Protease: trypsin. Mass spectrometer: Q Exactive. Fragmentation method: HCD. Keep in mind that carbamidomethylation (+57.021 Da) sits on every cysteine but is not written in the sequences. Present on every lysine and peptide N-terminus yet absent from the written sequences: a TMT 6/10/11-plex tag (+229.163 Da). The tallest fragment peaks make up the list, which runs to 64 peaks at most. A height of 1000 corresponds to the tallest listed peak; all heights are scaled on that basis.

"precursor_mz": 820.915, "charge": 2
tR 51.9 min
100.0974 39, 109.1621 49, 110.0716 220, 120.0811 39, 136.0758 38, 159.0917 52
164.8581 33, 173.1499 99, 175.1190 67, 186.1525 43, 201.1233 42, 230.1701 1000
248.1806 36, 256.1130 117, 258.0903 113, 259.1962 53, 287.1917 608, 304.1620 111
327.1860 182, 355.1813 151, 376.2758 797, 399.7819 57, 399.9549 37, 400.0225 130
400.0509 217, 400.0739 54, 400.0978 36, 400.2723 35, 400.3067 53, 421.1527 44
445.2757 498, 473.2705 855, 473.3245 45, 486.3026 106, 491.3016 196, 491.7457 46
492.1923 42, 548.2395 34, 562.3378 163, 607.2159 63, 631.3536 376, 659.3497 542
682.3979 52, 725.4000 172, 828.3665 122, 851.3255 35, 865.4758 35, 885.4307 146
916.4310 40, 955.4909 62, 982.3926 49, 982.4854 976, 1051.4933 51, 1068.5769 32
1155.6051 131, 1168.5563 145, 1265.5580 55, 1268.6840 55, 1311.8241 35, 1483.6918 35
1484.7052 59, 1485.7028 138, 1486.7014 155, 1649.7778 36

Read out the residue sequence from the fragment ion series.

The uncharged mass of the precursor at m/z 820.915 (2+) is 1639.815 Da.

The y series goes from the C-terminus, and its starting value is water plus a proton (19.018):
y1 376.2758: +357.2580 = K(+229.16)
y2 491.3016: +115.0258 = D
y3 562.3378: +71.0362 = A
y4 725.4000: +163.0622 = Y
y5 885.4307: +160.0307 = C(+57.02)
y6 982.4854: +97.0547 = P
y7 1168.5563: +186.0709 = W
What is left from the last y ion to MH+: 472.27 = a gap that may be D + Q, or E + N, or G + W, after taking off the terminal +229.16 (this step gives no order)

With a proton (1.007) as the starting point, the b ladder from the N-terminus reads:
b1 287.1917: +286.1844 = G with the terminal +229.16
b2 473.2705: +186.0788 = W
b3 659.3497: +186.0792 = W
b5 916.4310: +257.0813 = a gap that may be C(+57.02) + P, or E + Q (this step gives no order)
b(n) 1265.5580: +349.1270 = a gap that may be W + Y (this step gives no order)
Interval from the last b ion to the full peptide (MH+ less H2O): 357.25 = K(+229.16)

This spectrum was matched to GWWPCYADK, which has a computed mass of 1639.822 Da.

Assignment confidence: very likely
Labelled peaks: 136.08 -> Y immonium | 159.09 -> W immonium | 230.17 -> tag ion | 258.09 -> int. PC | 259.20 -> a1 | 287.19 -> b1 | 376.28 -> y1 | 421.15 -> int. PCY | 445.28 -> a2 | 473.27 -> b2 | 491.30 -> y2 | 491.75 -> y6++ | 492.19 -> int. PCYA | 562.34 -> y3 | 607.22 -> int. PCYAD | 631.35 -> a3 | 659.35 -> b3 | 725.40 -> y4 | 885.43 -> y5 | 916.43 -> b5 | 982.49 -> y6 | 1168.56 -> y7 | 1265.56 -> b8